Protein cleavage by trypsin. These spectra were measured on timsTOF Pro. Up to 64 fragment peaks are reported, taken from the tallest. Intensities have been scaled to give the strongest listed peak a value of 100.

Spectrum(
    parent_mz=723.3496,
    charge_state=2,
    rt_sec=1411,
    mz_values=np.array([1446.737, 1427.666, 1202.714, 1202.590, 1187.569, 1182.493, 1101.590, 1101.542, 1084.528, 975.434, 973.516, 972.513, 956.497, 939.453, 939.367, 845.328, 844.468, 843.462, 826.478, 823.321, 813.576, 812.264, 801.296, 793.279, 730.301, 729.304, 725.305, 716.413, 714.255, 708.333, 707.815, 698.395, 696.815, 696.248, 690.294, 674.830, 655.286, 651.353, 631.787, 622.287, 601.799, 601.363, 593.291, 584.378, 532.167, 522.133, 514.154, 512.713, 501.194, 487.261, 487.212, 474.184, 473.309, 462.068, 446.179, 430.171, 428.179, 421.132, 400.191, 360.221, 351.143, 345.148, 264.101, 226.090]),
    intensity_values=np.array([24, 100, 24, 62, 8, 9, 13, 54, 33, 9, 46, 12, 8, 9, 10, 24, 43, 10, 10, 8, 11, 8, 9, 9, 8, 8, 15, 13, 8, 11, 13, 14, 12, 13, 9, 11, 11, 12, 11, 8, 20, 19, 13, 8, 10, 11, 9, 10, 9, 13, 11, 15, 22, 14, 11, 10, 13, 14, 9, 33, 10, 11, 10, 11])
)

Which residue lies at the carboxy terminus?
Lysine, symbol K.

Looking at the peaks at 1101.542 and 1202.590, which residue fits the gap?
Subtraction gives 101.048, which matches the residue mass of threonine (T) (101.048).

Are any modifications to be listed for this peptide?
None to report.

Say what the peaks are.
360.22 y3 +NVK, 473.31 y4 +I, 601.36 y5 +Q, 843.46 y7 +QN, 972.51 y8 +E, 1101.54 y9 +E, 1202.59 y10 +T, 601.80 y10^2+, 474.18 b4, 845.33 b7 +EQN, 698.40 y6-NH3, 1084.53 y9-NH3, 593.29 y10-NH3^2+, 714.26 b6-NH3, 1182.49 b10-H2O, 501.19 int. EEQN

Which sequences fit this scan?
DQTEEQNQINVK
Reliability: high

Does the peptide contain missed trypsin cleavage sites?
None were missed.

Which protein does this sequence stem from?
Vitellogenin-2-like (LOC116055329, A0A8D0ADA5, Sander lucioperca), residues 1483 to 1494; number of other genes with the same peptide: 6.